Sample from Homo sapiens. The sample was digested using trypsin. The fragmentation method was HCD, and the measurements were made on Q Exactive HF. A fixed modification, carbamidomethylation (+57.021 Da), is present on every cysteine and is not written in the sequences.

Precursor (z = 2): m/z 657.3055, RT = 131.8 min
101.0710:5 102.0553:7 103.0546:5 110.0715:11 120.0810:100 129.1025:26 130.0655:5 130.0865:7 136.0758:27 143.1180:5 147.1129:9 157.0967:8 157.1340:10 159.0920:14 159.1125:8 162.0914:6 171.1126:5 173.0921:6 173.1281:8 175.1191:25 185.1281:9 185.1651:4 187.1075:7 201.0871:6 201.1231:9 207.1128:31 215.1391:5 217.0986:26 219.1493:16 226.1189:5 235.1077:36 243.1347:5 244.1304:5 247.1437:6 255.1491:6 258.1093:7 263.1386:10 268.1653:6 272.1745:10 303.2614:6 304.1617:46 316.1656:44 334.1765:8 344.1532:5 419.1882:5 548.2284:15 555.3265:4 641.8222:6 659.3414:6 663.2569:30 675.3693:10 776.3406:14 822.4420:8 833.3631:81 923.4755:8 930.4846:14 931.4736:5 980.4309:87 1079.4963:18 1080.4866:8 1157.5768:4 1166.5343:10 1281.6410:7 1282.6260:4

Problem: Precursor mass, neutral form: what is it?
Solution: 1312.596 Da, obtained as 2 × (m/z − 1.00728).

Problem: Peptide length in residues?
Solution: 11 amino acid residues.

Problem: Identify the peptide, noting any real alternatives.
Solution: FSVFGIDEDER, probability 99%

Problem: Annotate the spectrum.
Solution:
102.0553  imm E
120.0810  imm F
143.1180  GI-CO internal
159.1125  SV-CO internal
171.1126  GI internal
175.1191  y1
187.1075  SV internal
207.1128  a2
217.0986  b2-H2O
219.1493  VF-CO internal
235.1077  b2
247.1437  VF internal
304.1617  y2
316.1656  b3-H2O
334.1765  b3
419.1882  y3
548.2284  y4
663.2569  y5
776.3406  y6
833.3631  y7
980.4309  y8
1079.4963  y9
1166.5343  y10

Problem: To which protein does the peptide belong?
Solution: Synaptotagmin-12 (SYT12, Q8IV01), residues 237 to 247.

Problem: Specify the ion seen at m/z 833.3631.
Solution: m/z 833.3631 is assigned as y7, that is, the last 7 residues (GIDEDER), charge 1+.

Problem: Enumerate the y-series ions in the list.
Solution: y1, y2, y3, y4, y5, y6, y7, y8, y9 and y10.